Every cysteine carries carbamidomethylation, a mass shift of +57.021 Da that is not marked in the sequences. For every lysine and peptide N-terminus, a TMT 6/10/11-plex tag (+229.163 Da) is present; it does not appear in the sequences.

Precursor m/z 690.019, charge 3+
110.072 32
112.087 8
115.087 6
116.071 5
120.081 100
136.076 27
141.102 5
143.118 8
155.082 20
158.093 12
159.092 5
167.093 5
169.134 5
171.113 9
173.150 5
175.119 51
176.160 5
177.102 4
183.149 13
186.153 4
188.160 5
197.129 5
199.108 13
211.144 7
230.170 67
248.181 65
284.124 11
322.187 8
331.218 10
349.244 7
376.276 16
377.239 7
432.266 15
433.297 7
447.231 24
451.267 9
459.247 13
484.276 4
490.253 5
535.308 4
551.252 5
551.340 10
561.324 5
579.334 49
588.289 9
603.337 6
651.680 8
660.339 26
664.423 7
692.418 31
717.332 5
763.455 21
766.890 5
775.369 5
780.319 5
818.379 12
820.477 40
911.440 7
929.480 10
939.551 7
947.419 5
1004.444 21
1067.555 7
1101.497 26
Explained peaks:
175.12  y1
322.19  y2
459.25  y3
588.29  y4
717.33  y5
818.38  y6
947.42  y7
1004.44  y8
1101.50  y9
551.25  y9(2+)
331.22  b1
432.27  b2
579.33  b3
692.42  b4
763.46  b5
820.48  b6
158.09  y1-NH3
561.32  b3-H2O
551.34  a3
664.42  a4
155.08  int. PG
284.12  int. PGE
110.07  immonium H
112.09  immonium R-NH3
120.08  immonium F
230.17  cleaved tag
Sequences that fit:
* TTFIAGFPGETEEHFR | 99%
Calculated mass: 2067.0264 Da; Share of listed intensity explained: 62%; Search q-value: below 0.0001; Measured neutral mass: 2067.035 Da; Order not fixed by the main ion series: none

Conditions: Species of origin: Synechococcus elongatus PCC 7942 = FACHB-805. Sample details: strain: PCC 7942. Proteins were proteolysed with trypsin. Tandem mass spectra were obtained on Q Exactive HF.